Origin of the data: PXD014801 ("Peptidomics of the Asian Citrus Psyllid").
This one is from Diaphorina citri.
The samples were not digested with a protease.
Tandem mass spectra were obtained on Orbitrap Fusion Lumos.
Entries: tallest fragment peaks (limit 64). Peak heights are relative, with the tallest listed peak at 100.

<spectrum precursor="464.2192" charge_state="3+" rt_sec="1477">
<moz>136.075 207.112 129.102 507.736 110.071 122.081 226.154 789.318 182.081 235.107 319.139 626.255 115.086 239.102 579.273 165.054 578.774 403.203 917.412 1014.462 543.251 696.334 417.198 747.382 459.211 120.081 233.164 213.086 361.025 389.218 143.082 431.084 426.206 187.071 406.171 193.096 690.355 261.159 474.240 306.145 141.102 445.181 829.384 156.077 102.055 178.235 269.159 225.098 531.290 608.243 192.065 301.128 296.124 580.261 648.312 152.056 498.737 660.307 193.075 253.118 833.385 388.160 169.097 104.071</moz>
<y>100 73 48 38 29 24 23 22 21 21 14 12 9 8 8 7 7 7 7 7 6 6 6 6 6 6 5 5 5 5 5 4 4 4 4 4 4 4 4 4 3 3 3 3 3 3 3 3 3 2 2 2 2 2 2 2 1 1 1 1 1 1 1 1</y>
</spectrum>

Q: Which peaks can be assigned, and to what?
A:
  182.08 y1
  319.14 y2
  406.17 y3
  626.26 y5
  789.32 y6
  917.41 y7
  459.21 y7²⁺
  1014.46 y8
  507.74 y8²⁺
  543.25 y9²⁺
  578.77 y10²⁺
  660.31 y11²⁺
  235.11 b2
  306.15 b3
  301.13 y2-H2O
  388.16 y3-H2O
  445.18 y4-H2O
  608.24 y5-H2O
  747.38 b7-H2O
  207.11 a2
  115.09 int AA-CO
  141.10 int AP-CO
  143.08 int AA
  169.10 int AP
  225.10 int SH
  226.15 int PK
  389.22 int PKY
  696.33 int PKYYGS
  110.07 immonium H
  136.08 immonium Y
  579.27 y10²⁺ 13C

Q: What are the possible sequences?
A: AYAAPKYYGSHY [near certain, 99%]

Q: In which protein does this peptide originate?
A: Uncharacterized protein LOC103512796 (LOC103512796, A0A1S4EG08), residues 170 to 181; the same sequence is also encoded elsewhere (other genes: 2).

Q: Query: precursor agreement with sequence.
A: The deviation from the calculated m/z of 464.2191 is +0.3 ppm.

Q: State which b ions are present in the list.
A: b2 and b3.

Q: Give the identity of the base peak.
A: Assignment for m/z 136.075: immonium Y, i.e. the immonium ion of tyrosine.